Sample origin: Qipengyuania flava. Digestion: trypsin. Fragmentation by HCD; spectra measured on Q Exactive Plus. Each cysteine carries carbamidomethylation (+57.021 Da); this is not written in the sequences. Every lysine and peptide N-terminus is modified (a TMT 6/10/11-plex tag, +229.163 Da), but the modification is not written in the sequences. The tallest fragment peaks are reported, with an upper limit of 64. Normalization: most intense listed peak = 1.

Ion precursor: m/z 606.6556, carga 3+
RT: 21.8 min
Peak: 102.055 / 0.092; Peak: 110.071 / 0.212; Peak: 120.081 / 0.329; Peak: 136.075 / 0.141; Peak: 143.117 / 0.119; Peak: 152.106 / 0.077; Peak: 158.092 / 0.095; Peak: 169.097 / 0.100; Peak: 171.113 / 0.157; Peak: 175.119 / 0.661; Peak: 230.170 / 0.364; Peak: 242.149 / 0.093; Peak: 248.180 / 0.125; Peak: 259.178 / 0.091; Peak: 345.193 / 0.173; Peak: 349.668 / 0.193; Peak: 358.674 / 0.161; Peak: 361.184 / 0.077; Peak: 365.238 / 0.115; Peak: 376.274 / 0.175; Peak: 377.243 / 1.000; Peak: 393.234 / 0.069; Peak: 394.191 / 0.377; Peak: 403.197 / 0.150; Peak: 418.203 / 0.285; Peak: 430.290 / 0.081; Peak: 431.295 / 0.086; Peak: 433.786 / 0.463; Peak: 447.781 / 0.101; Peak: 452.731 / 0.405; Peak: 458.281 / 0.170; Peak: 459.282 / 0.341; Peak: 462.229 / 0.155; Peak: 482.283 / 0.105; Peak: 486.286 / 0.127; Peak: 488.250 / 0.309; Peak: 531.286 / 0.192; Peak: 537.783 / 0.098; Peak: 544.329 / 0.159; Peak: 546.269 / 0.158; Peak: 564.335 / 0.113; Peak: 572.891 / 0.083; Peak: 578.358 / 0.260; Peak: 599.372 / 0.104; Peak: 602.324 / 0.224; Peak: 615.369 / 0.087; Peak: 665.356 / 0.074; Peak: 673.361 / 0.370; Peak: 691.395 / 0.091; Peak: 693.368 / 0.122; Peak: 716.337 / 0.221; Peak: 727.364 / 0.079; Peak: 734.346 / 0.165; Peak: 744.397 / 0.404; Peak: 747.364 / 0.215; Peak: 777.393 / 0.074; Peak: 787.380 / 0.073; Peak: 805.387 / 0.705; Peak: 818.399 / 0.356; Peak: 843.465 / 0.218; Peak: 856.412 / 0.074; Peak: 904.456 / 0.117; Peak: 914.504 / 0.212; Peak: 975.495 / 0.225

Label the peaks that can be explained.
b7 (805.387), y1 (175.119), y8 (744.397), y7 (673.361), tag ion (230.170), y4 (418.203), b9 (975.495), y6 (602.324), b6-H2O (716.337), y9 (843.465), y10 (914.504), y5 (531.286), b6 (734.346), b4 (546.269), b8 (904.456), y1-NH3 (158.092), int(AVA) (242.149), y8-NH3 (727.364), y3 (361.184), a7 (777.393), b7-H2O (787.380)

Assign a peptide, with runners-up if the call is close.
GGSDTSAVAVAAAIGADR (very high, 99%)

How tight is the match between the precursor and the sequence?
A theoretical m/z of 606.6567 puts the error at -1.8 ppm.

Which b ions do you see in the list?
b4, b6, b7, b8 and b9.